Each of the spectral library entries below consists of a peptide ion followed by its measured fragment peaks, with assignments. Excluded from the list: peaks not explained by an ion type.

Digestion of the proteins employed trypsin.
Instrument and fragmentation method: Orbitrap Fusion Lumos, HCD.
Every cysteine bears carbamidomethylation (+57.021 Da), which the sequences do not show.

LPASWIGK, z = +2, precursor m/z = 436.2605
129.103;22% y(1)-18
130.088;13% y(1)-17
141.104;26% PA-28 internal
147.114;24% y(1)
159.092;11% immonium W
169.099;26% PA internal
183.151;14% a(2)
186.125;25% y(2)-18
204.136;40% y(2)
211.146;9% b(2)
256.132;16% PAS internal
274.121;17% SW internal
317.221;31% y(3)
327.148;24% ASW-18 internal
345.158;17% ASW internal
370.711;9% y(7)-18(2+)
379.717;100% y(7)(2+)
442.212;29% PASW internal
503.301;13% y(4)
527.302;12% a(5)
555.298;8% b(5)
590.335;62% y(5)
661.373;94% y(6)
758.426;43% y(7)
How sure: 99%

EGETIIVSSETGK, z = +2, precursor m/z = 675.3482
129.103;49% y(1)-18
147.113;57% y(1)
187.108;38% y(2)-17
305.183;51% y(3)
399.156;44% b(4)-18
512.240;39% b(5)-18
608.290;84% y(6)
707.358;100% y(7)
933.528;39% y(9)
1146.559;36% b(11)
How sure: 99%

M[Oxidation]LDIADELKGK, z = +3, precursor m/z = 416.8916
129.104;100% y(1)-18
130.087;21% y(1)-17
147.114;31% y(1)
204.136;40% y(2)
223.159;26% y(4)(2+)
233.134;30% a(2)
332.232;25% y(3)
376.158;18% b(3)
445.319;20% y(4)
574.362;19% y(5)
689.394;32% y(6)
760.425;43% y(7)
How sure: 99%

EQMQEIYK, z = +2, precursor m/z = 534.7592
129.103;77% y(1)-18
130.087;46% y(1)-17
136.077;40% immonium Y
147.114;100% y(1)
240.100;75% b(2)-18
241.082;29% b(2)-17
258.110;95% b(2)
310.179;47% y(2)
389.153;35% b(3)
552.308;40% y(4)
663.343;43% y(5)-17
How sure: 98%